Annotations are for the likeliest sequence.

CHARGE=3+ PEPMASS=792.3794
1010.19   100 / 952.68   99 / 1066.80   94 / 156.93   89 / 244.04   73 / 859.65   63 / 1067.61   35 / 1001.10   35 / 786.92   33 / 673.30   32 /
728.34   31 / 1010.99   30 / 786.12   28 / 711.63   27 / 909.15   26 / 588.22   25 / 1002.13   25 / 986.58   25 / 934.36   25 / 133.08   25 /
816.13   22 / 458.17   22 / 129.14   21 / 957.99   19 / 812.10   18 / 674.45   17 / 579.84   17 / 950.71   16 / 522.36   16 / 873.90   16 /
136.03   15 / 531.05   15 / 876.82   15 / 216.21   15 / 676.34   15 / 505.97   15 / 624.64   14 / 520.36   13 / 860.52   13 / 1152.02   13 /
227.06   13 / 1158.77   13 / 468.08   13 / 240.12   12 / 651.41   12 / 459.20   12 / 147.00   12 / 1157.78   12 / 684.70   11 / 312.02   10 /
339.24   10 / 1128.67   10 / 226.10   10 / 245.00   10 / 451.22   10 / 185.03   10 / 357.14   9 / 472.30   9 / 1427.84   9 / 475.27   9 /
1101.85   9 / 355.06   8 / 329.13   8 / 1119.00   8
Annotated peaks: y4 458.17; y6 +SK 673.30; y9 +PSE 986.58; y10++ +G 522.36; y15++ 816.13; y16++ +S 859.65; y17++ +V 909.15; y18++ +S 952.68; y19++ +D 1010.19; y20++ +L 1066.80; b2 +DQ 244.04; b3 +L 357.14; y1-H2O 156.93; y19-H2O++ 1001.10; b2-NH3 227.06; a3 329.13; y6 isotope 674.45
ID: DQLDSVSGRMENGPSESKPVSR
Assignment confidence: firm, 99%
Monoisotopic mass: 2374.1183 Da
Mass error: -0.8 ppm
Source protein: DmX-like protein 2 (Dmxl2, Q8BPN8)
Taxon: Mus musculus
Neutral mass: 2374.116 Da
Order taken from the database: D1-Q2, G8-N12, P14-E16, S17-K18, P19-R22

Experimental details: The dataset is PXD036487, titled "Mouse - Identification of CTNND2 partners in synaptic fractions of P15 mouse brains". The sample originates from Mus musculus. Sample details: strain: Swiss; material: brain synaptic membrane fraction; time: postnatal day 15. The digesting enzyme was trypsin. For these measurements the instrument was Orbitrap Fusion and fragmentation was done by HCD. Low-resolution MS/MS; allow 0.5 m/z on fragment masses.